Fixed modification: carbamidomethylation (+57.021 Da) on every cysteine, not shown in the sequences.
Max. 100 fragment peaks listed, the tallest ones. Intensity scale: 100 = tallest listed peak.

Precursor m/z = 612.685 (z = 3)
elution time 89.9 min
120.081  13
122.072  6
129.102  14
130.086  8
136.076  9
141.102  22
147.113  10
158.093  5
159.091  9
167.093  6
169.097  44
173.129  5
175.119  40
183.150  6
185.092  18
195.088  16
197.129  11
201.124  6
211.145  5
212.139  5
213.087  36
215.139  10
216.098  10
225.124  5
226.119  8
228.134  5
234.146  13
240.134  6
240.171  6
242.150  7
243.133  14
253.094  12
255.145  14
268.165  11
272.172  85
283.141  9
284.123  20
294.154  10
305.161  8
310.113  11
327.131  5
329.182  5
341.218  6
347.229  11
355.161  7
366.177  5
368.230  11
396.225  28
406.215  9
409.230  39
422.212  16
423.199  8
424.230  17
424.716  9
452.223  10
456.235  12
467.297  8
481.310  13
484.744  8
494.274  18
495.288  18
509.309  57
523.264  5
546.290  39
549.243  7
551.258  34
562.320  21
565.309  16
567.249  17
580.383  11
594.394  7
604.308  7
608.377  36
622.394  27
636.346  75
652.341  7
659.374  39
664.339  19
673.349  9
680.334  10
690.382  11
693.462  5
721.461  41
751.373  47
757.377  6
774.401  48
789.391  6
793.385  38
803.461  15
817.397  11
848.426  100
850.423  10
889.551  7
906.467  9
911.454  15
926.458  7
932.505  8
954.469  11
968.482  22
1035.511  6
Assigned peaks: 120.081 imm F, 158.093 y1-NH3, 175.119 y1, 197.129 b2, 226.119 internal PAG, 228.134 internal GGL, 240.171 a3, 268.165 b3, 283.141 internal PAGG, 284.123 internal PDA, 305.161 y2-NH3, 341.218 internal GGLL, 355.161 internal PDAA, 396.225 internal PAGGL, 424.716 y8 2+, 467.297 a6, 494.274 y4, 495.288 b6, 509.309 internal PAGGLL, 565.309 y5, 580.383 a7, 608.377 b7, 636.346 y6, 693.462 a8, 721.461 b8, 751.373 y7, 848.426 y8, 889.551 b10
Sequence: VPAGGLLIPAVPDAAATFR 0.99
Mods: none
Calculated monoisotopic mass: 1835.0305 Da
Matched intensity: 37%
Backbone bonds with an ion: 12 of 18
From protein: FK506-binding protein 4 (fpr4, Q4WMV5)
Organism: Aspergillus fumigatus

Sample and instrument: The sample analysed here came from Aspergillus fumigatus CEA10. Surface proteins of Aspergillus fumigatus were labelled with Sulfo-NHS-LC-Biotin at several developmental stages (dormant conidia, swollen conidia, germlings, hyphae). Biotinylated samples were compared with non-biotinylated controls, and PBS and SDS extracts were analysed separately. The sample: strain: CEA10; extract: SDS buffer extract. Proteins were subjected to digestion with trypsin. Which instrument? Q Exactive HF.